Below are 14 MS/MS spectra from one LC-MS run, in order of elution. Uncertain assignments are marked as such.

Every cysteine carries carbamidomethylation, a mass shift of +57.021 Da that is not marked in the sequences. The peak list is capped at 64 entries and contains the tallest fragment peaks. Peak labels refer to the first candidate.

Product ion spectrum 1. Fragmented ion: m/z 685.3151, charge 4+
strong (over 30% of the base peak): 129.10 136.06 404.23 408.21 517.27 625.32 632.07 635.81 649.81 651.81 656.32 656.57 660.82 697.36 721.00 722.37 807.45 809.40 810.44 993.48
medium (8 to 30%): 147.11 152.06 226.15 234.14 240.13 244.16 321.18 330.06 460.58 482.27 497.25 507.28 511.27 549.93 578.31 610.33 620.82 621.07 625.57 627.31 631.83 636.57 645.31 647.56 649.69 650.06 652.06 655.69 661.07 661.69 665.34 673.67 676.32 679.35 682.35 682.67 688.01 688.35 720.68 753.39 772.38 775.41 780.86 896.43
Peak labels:
- y1-H2O, 129.10
- y1, 147.11
- y2, 234.14
- y3, 321.18
- y4, 408.21
- b4, 482.27
- y11++, 497.25
- y5, 507.28
- y6, 578.31
- b5, 610.33
- precursor-H3PO4++++, 660.82
- precursor-H3PO4++++ 13C, 661.07
- y7, 665.34
- b6-H2O, 679.35
- b6, 697.36
- y8, 722.37
- y9, 809.40
- b7, 810.44
- y10, 896.43
- y11, 993.48
Rank 1: ERPVQSLKTS[+79.9663]RDTS[+79.9663]PSSGSAVSSSK
Confidence: 0.45
Next best: ERPVQSLKT[+79.9663]SRDTS[+79.9663]PSSGSAVSSSK (0.25); ERPVQSLKTSRDT[+79.9663]S[+79.9663]PSSGSAVSSSK (0.15); ERPVQSLKT[+79.9663]S[+79.9663]RDTSPSSGSAVSSSK (0.05)
The doubt is over which residue is modified.
Protein: Periphilin-1 (PPHLN1, Q8NEY8) | Residues: 192-216

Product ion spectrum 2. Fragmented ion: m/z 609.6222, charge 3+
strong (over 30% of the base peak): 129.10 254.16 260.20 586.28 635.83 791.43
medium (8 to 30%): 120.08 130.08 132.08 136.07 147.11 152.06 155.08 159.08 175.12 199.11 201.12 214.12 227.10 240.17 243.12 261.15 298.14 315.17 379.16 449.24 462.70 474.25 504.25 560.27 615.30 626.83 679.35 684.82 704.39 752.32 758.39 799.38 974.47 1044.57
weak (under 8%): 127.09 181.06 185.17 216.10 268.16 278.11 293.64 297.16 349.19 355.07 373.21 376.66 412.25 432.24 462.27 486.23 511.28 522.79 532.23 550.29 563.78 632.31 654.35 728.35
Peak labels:
- y1-H2O, 129.10
- y1-NH3, 130.08
- y1, 147.11
- b3, 214.12
- y2, 260.20
- b4-H2O, 297.16
- int PEA, 298.14
- b4, 315.17
- y4, 432.24
- y11-H3PO4++, 522.79
- y13-H3PO4++, 635.83
- y14-H3PO4++, 679.35
- y13++, 684.82
- y7, 704.39
- y16-H3PO4++, 758.39
- y8, 791.43
- y11-H3PO4, 1044.57
Rank 1: GGVTGSPEAS[+79.9663]ISGSKGDLK
Confidence: 0.98
Calculated monoisotopic mass: 1825.8459 Da | Error: -0.6 ppm | Protein: Neuroblast differentiation-associated protein AHNAK (AHNAK, Q09666) | Residues: 5726-5744 | Order not fixed by the main ion series: G1-V3, G5-S6, P7-I11, G13-K15, G16-D17

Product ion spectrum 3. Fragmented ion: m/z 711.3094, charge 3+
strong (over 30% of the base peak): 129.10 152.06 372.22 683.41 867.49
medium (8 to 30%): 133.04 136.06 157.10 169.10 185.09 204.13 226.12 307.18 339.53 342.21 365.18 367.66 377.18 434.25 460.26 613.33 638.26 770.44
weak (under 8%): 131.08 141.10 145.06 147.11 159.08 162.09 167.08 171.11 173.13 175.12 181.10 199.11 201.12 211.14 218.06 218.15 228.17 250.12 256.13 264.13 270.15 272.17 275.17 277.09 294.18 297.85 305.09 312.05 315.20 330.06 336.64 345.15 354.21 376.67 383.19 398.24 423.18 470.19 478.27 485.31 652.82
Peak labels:
- y1-H2O, 129.10
- Imm-C(cam), 133.04
- int PA-CO, 141.10
- int SG, 145.06
- y1, 147.11
- int PS-CO, 157.10
- int PS-H2O, 167.08
- int PA, 169.10
- int PT-CO, 171.11
- int PT-H2O, 181.10
- int PS, 185.09
- int PT, 199.11
- y2, 204.13
- b2-NH3, 211.14
- int GC, 218.06
- int PQ, 226.12
- b2, 228.17
- y3, 275.17
- int SGC, 305.09
- b3, 315.20
- y7++, 342.21
- y4-H2O, 354.21
- y4, 372.22
- int PSPT, 383.19
- y9++, 434.25
- y5, 485.31
- b6-H3PO4, 638.26
- y7, 683.41
- y8, 770.44
- y9, 867.49
Rank 1: KVSS[+79.9663]SS[+79.9663]PQSGCPSPTIPAGK
Confidence: 0.25
Next best: KVSSS[+79.9663]S[+79.9663]PQSGCPSPTIPAGK (0.20); KVSSSS[+79.9663]PQS[+79.9663]GCPSPTIPAGK (0.15); KVSS[+79.9663]SSPQS[+79.9663]GCPSPTIPAGK (0.10); other (0.30)
The doubt is over which residue is modified.

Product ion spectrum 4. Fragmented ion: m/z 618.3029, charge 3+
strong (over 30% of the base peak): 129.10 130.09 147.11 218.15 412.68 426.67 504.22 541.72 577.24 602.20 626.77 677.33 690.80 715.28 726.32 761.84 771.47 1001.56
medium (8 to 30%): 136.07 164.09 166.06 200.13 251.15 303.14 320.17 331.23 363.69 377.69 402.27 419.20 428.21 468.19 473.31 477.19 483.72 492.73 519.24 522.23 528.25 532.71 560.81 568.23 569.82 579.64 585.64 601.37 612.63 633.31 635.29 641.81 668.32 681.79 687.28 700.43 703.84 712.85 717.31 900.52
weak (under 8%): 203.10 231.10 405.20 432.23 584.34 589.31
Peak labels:
- y1-H2O, 129.10
- y1-NH3, 130.09
- Imm-Y, 136.07
- y1, 147.11
- int TE-CO, 203.10
- y2, 218.15
- int TE, 231.10
- int IH, 251.15
- b2-NH3, 303.14
- b2, 320.17
- y3, 331.23
- b6-H3PO4++, 377.69
- y4, 402.27
- b6++, 426.67
- b7-H3PO4++, 428.21
- b7-H2O++, 468.19
- y5, 473.31
- b7++, 477.19
- b8-H3PO4++, 492.73
- b4-H3PO4, 504.22
- b9-H3PO4++, 528.25
- b8-H2O++, 532.71
- b8++, 541.72
- y11-H2O++, 560.81
- b9-H2O++, 568.23
- y11++, 569.82
- b9++, 577.24
- y6-NH3, 584.34
- precursor-H3PO4+++, 585.64
- y6, 601.37
- b4, 602.20
- b10++, 626.77
- b11-H3PO4++, 641.81
- b12-H3PO4++, 677.33
- b11-H2O++, 681.79
- a5, 687.28
- b11++, 690.80
- y7, 700.43
- b13-H3PO4++, 712.85
- b5, 715.28
- b12-H2O++, 717.31
- b12++, 726.32
- b13++, 761.84
- y8, 771.47
- y9, 900.52
- y10, 1001.56
Rank 1: YRS[+79.9663]DIHTEAVQAALAK
Confidence: 0.99
Calculated monoisotopic mass: 1851.8880 Da | Error: -0.6 ppm | Protein: Disco-interacting protein 2 homolog B (DIP2B, Q9P265) | Residues: 98-113 | Order not fixed by the main ion series: Y1-R2, S3-D4

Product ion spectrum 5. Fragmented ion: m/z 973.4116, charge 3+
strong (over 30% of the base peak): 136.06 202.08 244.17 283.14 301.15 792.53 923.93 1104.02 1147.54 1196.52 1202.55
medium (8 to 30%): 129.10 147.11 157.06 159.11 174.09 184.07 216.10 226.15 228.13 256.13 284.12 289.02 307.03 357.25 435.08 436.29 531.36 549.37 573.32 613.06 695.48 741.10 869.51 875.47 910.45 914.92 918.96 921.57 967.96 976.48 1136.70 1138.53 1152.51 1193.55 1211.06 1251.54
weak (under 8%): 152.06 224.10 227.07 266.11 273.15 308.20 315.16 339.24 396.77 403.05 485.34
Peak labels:
- y1-H2O, 129.10
- y1, 147.11
- a2, 174.09
- b2-H2O, 184.07
- b2, 202.08
- y2-H2O, 226.15
- y2, 244.17
- a3, 273.15
- b3-H2O, 283.14
- b3, 301.15
- int PPI, 308.20
- int SVQ, 315.16
- y3-H2O, 339.24
- y3, 357.25
- y7++, 396.77
- int PPIK, 436.29
- y4, 485.34
- int PPIKL, 549.37
- y6, 695.48
- y7, 792.53
- y16-H3PO4++, 918.96
- y8, 921.57
- y16++, 967.96
- y17-H3PO4++, 976.48
- y10, 1136.70
- y21-H3PO4++, 1196.52
Rank 1: NSVQS[+79.9663]GESDS[+79.9663]DEEEESKEPPIKLPK
Confidence: 0.55
Next best: NSVQSGES[+79.9663]DS[+79.9663]DEEEESKEPPIKLPK (0.30); NSVQS[+79.9663]GESDSDEEEES[+79.9663]KEPPIKLPK (0.05)
The doubt is over which residue is modified.
Protein: E3 ubiquitin-protein ligase MYCBP2 (MYCBP2, O75592) | Residues: 174-198

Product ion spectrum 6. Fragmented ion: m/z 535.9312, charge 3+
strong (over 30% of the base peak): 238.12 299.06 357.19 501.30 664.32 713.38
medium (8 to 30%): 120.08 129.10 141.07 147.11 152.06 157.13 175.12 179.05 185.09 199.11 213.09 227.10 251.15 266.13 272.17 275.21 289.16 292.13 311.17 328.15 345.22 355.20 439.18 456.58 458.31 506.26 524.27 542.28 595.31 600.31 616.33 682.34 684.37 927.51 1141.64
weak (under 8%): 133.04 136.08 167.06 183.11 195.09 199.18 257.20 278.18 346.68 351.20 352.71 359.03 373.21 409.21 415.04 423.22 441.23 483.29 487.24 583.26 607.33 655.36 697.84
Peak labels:
- y1-H2O, 129.10
- b2-H3PO4, 141.07
- y1, 147.11
- int PD-CO, 185.09
- int PE-CO, 199.11
- int PD, 213.09
- int PE, 227.10
- b3-H3PO4, 238.12
- y4++, 251.15
- y2-H2O, 257.20
- y2, 275.21
- int PET, 328.15
- int PEK, 355.20
- y6++, 357.19
- int LPDP, 423.22
- int PDPE, 439.18
- int PETL, 441.23
- y12+++, 456.58
- y4-H2O, 483.29
- y4, 501.30
- int PETLT, 542.28
- y5, 616.33
- int PETLTL, 655.36
- b7-H3PO4, 682.34
- y12++, 684.37
- y6, 713.38
- y8, 927.51
- y10, 1141.64
Rank 1: S[+79.9663]APETLTLPDPEKK
Confidence: 0.99
Calculated monoisotopic mass: 1604.7699 Da | Error: +1.2 ppm | Protein: Cytoplasmic phosphatidylinositol transfer protein 1 (PITPNC1, Q9UKF7) | Residues: 299-312 | Order not fixed by the main ion series: S1-A2, P3-E4, T5-L6, T7-L8, P11-E12

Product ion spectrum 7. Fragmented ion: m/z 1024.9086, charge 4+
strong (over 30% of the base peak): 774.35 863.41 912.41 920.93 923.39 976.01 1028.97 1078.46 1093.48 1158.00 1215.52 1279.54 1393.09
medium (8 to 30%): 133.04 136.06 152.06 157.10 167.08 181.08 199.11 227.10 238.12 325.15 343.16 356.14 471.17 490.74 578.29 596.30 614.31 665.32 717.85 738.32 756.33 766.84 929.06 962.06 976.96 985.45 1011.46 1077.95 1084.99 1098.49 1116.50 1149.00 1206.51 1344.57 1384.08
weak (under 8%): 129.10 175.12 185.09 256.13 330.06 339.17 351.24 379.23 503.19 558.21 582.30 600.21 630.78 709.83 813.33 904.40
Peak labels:
- Imm-C(cam), 133.04
- y1, 175.12
- b3-H2O, 238.12
- b3, 256.13
- b4-H2O, 339.17
- int GPTS, 343.16
- int PEE, 356.14
- int PEED, 471.17
- y7-H3PO4++, 490.74
- b7-H2O, 596.30
- b7, 614.31
- y9-H3PO4++, 630.78
- y11-H3PO4++, 709.83
- b8-H2O, 756.33
- y12-H3PO4++, 766.84
- b8, 774.35
- y5, 813.33
- y14-H3PO4++, 912.41
- y6-H2O, 923.39
- b11-H2O, 1011.46
- y17-H3PO4++, 1077.95
- y7, 1078.46
- b12-H2O, 1098.49
- b12, 1116.50
Rank 1: TGPTSGLCPSASPEEDEESEDYQNSAS[+79.9663]IHQWRES[+79.9663]R
Confidence: 0.65
Next best: TGPTSGLCPSASPEEDEESEDYQNS[+79.9663]ASIHQWRES[+79.9663]R (0.20)
The doubt is over which residue is modified.
Protein: Linker for activation of T-cells family member 2 (LAT2, Q9GZY6) | Residues: 172-206

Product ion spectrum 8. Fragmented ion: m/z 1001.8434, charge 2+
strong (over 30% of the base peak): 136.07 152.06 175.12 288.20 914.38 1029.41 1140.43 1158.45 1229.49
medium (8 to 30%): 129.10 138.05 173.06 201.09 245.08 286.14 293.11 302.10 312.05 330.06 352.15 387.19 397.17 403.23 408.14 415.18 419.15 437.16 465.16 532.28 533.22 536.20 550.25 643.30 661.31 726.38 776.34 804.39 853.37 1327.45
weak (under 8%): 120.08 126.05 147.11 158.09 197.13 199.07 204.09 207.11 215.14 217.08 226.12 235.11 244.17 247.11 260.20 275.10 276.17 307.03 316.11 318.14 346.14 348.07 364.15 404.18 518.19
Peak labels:
- y1-NH3, 158.09
- y1, 175.12
- b3, 286.14
- y2, 288.20
- int GDE, 302.10
- int AED, 316.11
- int EYA-H2O, 346.14
- int EYA, 364.15
- a4, 387.19
- b4-H2O, 397.17
- y3, 403.23
- int DEY, 408.14
- b4, 415.18
- int GDEY, 465.16
- y4, 532.28
- y5-H2O, 643.30
- y5, 661.31
- y6, 776.34
- y11-H3PO4, 1327.45
Rank 1: IGDEYAEDS[+79.9663]S[+79.9663]DEEDIR
Confidence: 0.70
Next best: IGDEY[+79.9663]AEDS[+79.9663]SDEEDIR (0.20); IGDEY[+79.9663]AEDSS[+79.9663]DEEDIR (0.10)
The doubt is over which residue is modified.
Protein: Ribosome biogenesis protein BOP1 (BOP1, Q14137) | Residues: 118-133

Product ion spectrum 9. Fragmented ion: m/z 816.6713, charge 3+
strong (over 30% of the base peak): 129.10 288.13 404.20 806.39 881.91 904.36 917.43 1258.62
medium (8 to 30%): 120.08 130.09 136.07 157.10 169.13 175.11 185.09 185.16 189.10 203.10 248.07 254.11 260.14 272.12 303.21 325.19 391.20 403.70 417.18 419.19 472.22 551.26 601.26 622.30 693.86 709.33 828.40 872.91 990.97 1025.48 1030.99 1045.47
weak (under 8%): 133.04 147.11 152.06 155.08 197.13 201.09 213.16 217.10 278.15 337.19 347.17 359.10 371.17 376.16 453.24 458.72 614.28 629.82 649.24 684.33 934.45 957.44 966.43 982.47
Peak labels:
- Imm-F, 120.08
- y1-H2O, 129.10
- y1-NH3, 130.09
- Imm-C(cam), 133.04
- y1, 147.11
- int PV-CO, 169.13
- a2, 175.11
- b2-H2O, 185.09
- int PV, 197.13
- int AE, 201.09
- b2, 203.10
- int SC, 248.07
- b3-H3PO4, 272.12
- y2, 278.15
- int PVQ, 325.19
- y3-H3PO4, 347.17
- int SCK, 376.16
- y8-H3PO4++, 403.70
- y4-H3PO4, 404.20
- b4-H3PO4, 419.19
- int PVQQ, 453.24
- y5-H3PO4, 551.26
- y6-H3PO4, 622.30
- y12-H3PO4++, 629.82
- y5, 649.24
- y13-H3PO4++, 693.86
- y7-H3PO4, 709.33
- y8-H3PO4, 806.39
- y16-H3PO4++, 881.91
- y8, 904.36
- y17-H3PO4++, 917.43
- y9-H3PO4, 934.45
- y17++, 966.43
- y18-H3PO4++, 990.97
- y12-H3PO4, 1258.62
Rank 1: TTS[+79.9663]FAESCKPVQQPSAFGS[+79.9663]MK
Confidence: 0.80
Next best: TT[+79.9663]SFAESCKPVQQPSAFGS[+79.9663]MK (0.10); T[+79.9663]TSFAESCKPVQQPSAFGS[+79.9663]MK (0.05)
The doubt is over which residue is modified.
Protein: Glycogen synthase kinase-3 beta (GSK3B, P49841) | Residues: 7-27

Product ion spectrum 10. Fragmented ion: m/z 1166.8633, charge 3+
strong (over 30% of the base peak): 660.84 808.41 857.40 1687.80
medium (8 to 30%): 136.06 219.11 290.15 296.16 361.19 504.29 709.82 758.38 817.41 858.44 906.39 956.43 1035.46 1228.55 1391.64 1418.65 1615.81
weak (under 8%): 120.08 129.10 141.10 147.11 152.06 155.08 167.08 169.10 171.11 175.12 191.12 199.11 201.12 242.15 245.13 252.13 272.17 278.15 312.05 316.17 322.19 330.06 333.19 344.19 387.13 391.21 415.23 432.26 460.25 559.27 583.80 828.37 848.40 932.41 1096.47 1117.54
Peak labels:
- Imm-F, 120.08
- int AP-CO, 141.10
- int PG, 155.08
- int AP, 169.10
- int AV, 171.11
- y1, 175.12
- a2, 191.12
- int PT, 199.11
- b2, 219.11
- int QL, 242.15
- int PGP, 252.13
- int PPT-H2O, 278.15
- b3, 290.15
- int PPT, 296.16
- y2, 322.19
- a4, 333.19
- b4, 361.19
- y3-H3PO4, 391.21
- a5, 432.26
- b5, 460.25
- y4-H3PO4, 504.29
- y13-H3PO4++, 709.82
- y16-H3PO4++, 857.40
- y7-H3PO4, 858.44
- y16++, 906.39
- y7, 956.43
- y9-H3PO4, 1096.47
- b23++, 1117.54
- b14, 1391.64
- y13-H3PO4, 1418.65
- b17, 1687.80
Rank 1: AFAAVPTSHPPEDAPAQPPTPGPAAS[+79.9663]PEQLS[+79.9663]FR
Confidence: 0.90
Calculated monoisotopic mass: 3497.5694 Da | Error: -0.4 ppm | Protein: Protein scribble homolog (SCRIB, Q14160) | Residues: 1323-1355 | Order not fixed by the main ion series: A1-F2, P6-A14, P15-Q17, P18-P23, A24-S26, P27-S31

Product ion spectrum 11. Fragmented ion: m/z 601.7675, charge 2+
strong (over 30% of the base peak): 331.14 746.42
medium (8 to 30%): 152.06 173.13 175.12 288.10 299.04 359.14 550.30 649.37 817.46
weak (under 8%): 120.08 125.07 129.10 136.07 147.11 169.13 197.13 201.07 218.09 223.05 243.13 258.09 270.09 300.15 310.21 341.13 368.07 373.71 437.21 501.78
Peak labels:
- Imm-F, 120.08
- int PV-CO, 169.13
- y1, 175.12
- int PV, 197.13
- b2-H3PO4, 201.07
- b3-H3PO4, 288.10
- b2, 299.04
- int PVI, 310.21
- b4-H3PO4, 359.14
- b3-H2O, 368.07
- y6++, 373.71
- y3, 437.21
- y4, 550.30
- y5, 649.37
- y6, 746.42
- y7, 817.46
Rank 1: S[+79.9663]MSAPVIFDR
Confidence: 0.98
Calculated monoisotopic mass: 1201.5203 Da | Error: +0.2 ppm | Protein: Sorting nexin-2 (SNX2, O60749) | Residues: 117-126 | Order not fixed by the main ion series: S1-M2, F8-D9

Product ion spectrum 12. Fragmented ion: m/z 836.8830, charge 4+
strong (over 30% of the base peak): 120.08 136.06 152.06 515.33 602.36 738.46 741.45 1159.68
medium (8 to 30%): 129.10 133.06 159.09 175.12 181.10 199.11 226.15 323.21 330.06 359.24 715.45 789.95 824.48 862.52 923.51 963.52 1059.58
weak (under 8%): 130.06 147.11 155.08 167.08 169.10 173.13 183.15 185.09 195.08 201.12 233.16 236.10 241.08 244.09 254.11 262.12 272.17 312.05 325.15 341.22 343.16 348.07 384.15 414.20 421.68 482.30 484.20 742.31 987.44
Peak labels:
- Imm-F, 120.08
- Imm-W, 159.09
- int TV-CO, 173.13
- y1, 175.12
- int PT-H2O, 181.10
- b3-H2O++, 185.09
- int PT, 199.11
- int TV, 201.12
- int PK, 226.15
- b2-H2O, 241.08
- int DQ, 244.09
- int PPK, 323.21
- int GVIA, 341.22
- y3, 359.24
- b7-H2O++, 421.68
- b4-H2O, 484.20
- y5, 515.33
- y6, 602.36
- y7, 715.45
- y14++, 741.45
- y16-H3PO4++, 824.48
- y8, 862.52
- y11, 1159.68
Rank 1: EEKDKDDQEWES[+79.9663]PS[+79.9663]PPKPTVFISGVIAR
Confidence: 0.90
Calculated monoisotopic mass: 3343.5051 Da | Error: -0.7 ppm | Protein: Death-associated protein 1 (DAP, P51397) | Residues: 38-65 | Order not fixed by the main ion series: E1-S14, P15-K17, P18-V20, G24-V25, I26-A27

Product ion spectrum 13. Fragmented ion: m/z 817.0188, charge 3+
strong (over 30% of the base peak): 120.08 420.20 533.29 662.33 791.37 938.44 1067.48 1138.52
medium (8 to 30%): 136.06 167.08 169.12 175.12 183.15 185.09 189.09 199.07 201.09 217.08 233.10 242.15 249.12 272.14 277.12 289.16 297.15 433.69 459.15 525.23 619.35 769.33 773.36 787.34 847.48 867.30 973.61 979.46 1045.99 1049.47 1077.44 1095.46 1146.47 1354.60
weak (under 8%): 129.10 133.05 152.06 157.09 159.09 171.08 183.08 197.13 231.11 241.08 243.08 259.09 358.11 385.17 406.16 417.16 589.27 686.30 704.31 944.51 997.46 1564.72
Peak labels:
- Imm-F, 120.08
- y1, 175.12
- int EA-H2O, 183.08
- int DT-CO, 189.09
- int DT-H2O, 199.07
- int EA, 201.09
- int DT, 217.08
- a2, 233.10
- int EE-H2O, 241.08
- b2-H2O, 243.08
- int EF-CO, 249.12
- int EE, 259.09
- y2-NH3, 272.14
- int EF, 277.12
- y2, 289.16
- b3-H2O, 358.11
- int EFE, 406.16
- int SEAE, 417.16
- y3, 420.20
- b4-H2O, 459.15
- y4, 533.29
- y5, 662.33
- b6-H2O, 686.30
- b6, 704.31
- y6-H2O, 773.36
- b7-H3PO4, 787.34
- y6, 791.37
- b7-H2O, 867.30
- y7, 938.44
- y18-H3PO4++, 1045.99
- y8-H2O, 1049.47
- y8, 1067.48
- b9-H2O, 1077.44
- b9, 1095.46
- y9, 1138.52
- y11, 1354.60
- y13, 1564.72
Rank 1: EMDTART[+79.9663]PLSEAEFEEIMNR
Confidence: 0.95
Next best: EMDT[+79.9663]ARTPLSEAEFEEIMNR (0.05)
The doubt is over which residue is modified.
Calculated monoisotopic mass: 2448.0338 Da | Error: +0.3 ppm | Protein: Cleavage and polyadenylation specificity factor subunit 6 (CPSF6, Q16630) | Residues: 401-420 | Order not fixed by the main ion series: E1-R6, P8-L9, S10-E11

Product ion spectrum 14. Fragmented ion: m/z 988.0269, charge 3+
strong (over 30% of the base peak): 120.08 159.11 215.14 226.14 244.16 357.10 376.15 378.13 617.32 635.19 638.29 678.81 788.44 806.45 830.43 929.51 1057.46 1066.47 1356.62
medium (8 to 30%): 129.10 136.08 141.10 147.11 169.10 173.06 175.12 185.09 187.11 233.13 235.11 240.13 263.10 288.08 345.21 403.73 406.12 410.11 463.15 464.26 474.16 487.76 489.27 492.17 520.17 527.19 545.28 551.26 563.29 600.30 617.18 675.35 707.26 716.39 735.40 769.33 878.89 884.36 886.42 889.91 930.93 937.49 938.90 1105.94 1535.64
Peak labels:
- Imm-F, 120.08
- y1-H2O, 129.10
- Imm-Y, 136.08
- y1, 147.11
- b2, 173.06
- y4-NH3++, 233.13
- y2, 244.16
- b3, 288.08
- y3, 345.21
- b4-H3PO4, 357.10
- int YDP, 376.15
- y7++, 403.73
- y4-H2O, 464.26
- b5-H3PO4, 520.17
- int PQVHT, 563.29
- b6-H3PO4, 635.19
- y7-H2O, 788.44
- y7, 806.45
- y15-H3PO4++, 878.89
- y8, 937.49
- y18-H3PO4++, 1066.47
Rank 1: DGDS[+79.9663]YDPYDFS[+79.9663]DTEEEMPQVHTPK
Confidence: 0.60
Next best: DGDS[+79.9663]YDPYDFSDT[+79.9663]EEEMPQVHTPK (0.25)
The doubt is over which residue is modified.
Protein: DNA replication licensing factor MCM3 (MCM3, P25205) | Residues: 701-724

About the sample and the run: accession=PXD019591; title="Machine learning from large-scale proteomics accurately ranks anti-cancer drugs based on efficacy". Derived from Homo sapiens. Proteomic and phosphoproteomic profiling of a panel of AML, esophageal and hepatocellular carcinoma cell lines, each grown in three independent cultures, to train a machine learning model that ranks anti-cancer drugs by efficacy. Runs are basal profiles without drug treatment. Sample details: material: cancer cell line. Digest: trypsin. The spectra were recorded on Q Exactive Plus.